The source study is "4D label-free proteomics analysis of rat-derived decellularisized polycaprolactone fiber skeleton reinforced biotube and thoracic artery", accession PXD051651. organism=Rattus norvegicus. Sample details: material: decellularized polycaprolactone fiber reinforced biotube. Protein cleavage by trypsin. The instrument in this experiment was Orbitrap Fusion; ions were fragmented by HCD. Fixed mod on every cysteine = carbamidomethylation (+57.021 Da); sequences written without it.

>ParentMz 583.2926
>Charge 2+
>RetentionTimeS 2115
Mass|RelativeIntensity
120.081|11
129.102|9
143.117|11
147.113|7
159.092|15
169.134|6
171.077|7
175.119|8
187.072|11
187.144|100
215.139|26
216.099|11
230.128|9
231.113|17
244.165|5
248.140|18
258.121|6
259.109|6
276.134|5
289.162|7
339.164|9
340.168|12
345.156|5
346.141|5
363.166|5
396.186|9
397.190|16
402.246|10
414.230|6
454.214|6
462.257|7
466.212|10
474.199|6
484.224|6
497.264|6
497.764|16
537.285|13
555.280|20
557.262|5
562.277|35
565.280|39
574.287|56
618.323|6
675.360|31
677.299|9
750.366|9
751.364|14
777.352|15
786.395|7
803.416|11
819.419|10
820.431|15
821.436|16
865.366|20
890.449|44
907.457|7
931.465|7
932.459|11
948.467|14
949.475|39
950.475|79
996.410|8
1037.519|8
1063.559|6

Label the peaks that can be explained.
120.081 (imm F), 175.119 (y1), 248.140 (a2), 258.121 (b2-H2O), 259.109 (b2-NH3), 276.134 (b2), 289.162 (y2), 345.156 (b3-H2O), 346.141 (b3-NH3), 363.166 (b3), 402.246 (y3), 474.199 (b4-NH3), 562.277 (y4), 574.287 (prec-H2O++), 675.360 (y5), 786.395 (y6-NH3), 803.416 (y6), 890.449 (y7), 1037.519 (y8)

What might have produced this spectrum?
QFSQLCLNR
Probability: 99%

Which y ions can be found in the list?
y1, y2, y3, y4, y5, y6, y7 and y8.

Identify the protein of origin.
FXYD domain-containing ion transport regulator 5 (Fxyd5, P59647), residues 168 to 176.

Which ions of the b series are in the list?
b2 and b3.